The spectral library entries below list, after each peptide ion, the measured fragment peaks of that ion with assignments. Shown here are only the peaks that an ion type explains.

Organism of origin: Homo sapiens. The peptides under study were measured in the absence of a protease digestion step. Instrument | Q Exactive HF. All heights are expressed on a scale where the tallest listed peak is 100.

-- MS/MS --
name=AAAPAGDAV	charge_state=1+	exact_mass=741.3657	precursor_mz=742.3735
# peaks
311.172/2 <b4>
341.147/11 <PAGD internal>
382.210/6 <b5>
412.184/9 <PAGDA internal>
439.232/6 <b6>
511.253/3 <y6-H2O>
529.264/100 <y6>
536.248/4 <b7-H2O>
554.259/12 <b7>
597.302/3 <a8>
600.301/28 <y7>
607.286/3 <b8-H2O>
625.296/24 <b8>
724.366/7 <p-H2O>
How sure: 99%